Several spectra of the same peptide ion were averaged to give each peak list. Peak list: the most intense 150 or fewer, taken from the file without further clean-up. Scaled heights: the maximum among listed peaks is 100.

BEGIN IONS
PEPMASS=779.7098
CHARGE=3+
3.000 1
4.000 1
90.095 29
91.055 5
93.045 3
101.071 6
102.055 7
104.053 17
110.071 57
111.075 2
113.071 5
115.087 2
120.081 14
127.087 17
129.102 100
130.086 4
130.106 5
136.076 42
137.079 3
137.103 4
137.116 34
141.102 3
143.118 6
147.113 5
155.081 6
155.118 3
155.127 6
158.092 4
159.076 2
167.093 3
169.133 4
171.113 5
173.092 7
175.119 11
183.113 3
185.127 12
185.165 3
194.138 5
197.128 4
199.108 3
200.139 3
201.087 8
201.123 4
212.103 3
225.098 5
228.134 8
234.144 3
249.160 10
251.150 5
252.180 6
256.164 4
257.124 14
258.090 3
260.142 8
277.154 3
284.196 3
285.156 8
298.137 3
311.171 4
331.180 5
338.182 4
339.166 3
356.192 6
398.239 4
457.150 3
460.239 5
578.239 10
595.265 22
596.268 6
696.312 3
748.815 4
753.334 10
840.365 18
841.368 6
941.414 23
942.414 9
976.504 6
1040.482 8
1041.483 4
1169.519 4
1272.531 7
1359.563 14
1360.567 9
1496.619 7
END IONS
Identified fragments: 102.055 = imm(E) | 104.053 = imm(M) | 110.071 = imm(H) | 111.075 = imm(H) 13C | 127.087 = int(PG-CO) | 136.076 = imm(Y) | 137.079 = imm(Y) 13C | 143.118 = int(AV-CO) | 155.081 = int(PG) | 158.092 = y_1-NH3 | 159.076 = int(GT) | 171.113 = int(AV) | 175.119 = y_1 | 183.113 = int(VT-H2O) | 199.108 = int(TP) | 200.139 = int(KA) | 201.123 = int(VT) | 225.098 = int(HS) | 251.150 = int(LH) | 257.124 = int(ANA) | 258.090 = int(PGC) | 260.142 = b_2 | 284.196 = int(AVL) | 285.156 = int(NAV) | 298.137 = y_5^2 | 331.180 = b_3 | 338.182 = y_2 | 356.192 = b_7-NH3^2 | 398.239 = int(NAVL) | 457.150 = int(HSCE) | 578.239 = y_5-NH3 | 595.265 = y_5 | 596.268 = y_5 13C | 696.312 = y_6 | 748.815 = y_14^2 | 753.334 = y_7 | 840.365 = y_8 | 841.368 = y_8 13C | 941.414 = y_9 | 942.414 = y_9 13C | 1040.482 = y_10 | 1041.483 = y_10 13C | 1169.519 = y_11 | 1272.531 = y_12 | 1359.563 = y_13 | 1360.567 = y_13 13C | 1496.619 = y_14
Sequences that fit: {"MKANAVLLHSCEVTSGTPGCYR": "99%"}
Molecular formula: C98H161N29O31S3; Calculated mass: 2336.1075 Da; Bonds covered: 14 of 21; Species: Escherichia coli; Order not fixed by the main ion series: M1-K2, N4-L8, P18-C20

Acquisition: Source organism: Escherichia coli. Note that fragmentation was by HCD.